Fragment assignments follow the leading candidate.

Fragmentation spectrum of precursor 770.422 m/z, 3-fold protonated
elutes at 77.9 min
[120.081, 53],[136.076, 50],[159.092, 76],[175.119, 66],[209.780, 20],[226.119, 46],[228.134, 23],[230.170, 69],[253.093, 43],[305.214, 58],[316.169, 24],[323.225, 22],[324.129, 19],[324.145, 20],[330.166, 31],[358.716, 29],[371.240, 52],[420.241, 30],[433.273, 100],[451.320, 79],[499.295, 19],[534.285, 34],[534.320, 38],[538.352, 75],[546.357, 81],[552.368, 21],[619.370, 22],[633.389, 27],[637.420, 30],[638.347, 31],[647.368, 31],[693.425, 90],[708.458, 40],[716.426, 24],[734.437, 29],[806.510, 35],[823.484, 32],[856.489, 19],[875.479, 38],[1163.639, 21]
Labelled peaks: imm. F 120.08; imm. W 159.09; internal IN 228.13; internal HD 253.09; intact tag 305.21; internal HDA 324.13; internal WH 324.15; b_1 433.27; y_1 451.32; y_2 538.35; b_2 546.36; y_3 637.42; b_3 693.43; y_4 708.46; b_4 806.51; y_5 823.48; b_7 1163.64
Potential peptides:
#1 (+304.21)-QLFINNEWHDAVSK(+304.21) 50%
#2 (+304.21)-QIFINNEWHDAVSK(+304.21) 50%
Measured neutral mass: 2308.244 Da

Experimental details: Organism of origin: Rattus norvegicus. Sample conditions: strain: Wistar (RjHan:WI), male; material: liver; fraction: 2. Cleavage enzyme: trypsin. Setup: Q Exactive HF, HCD.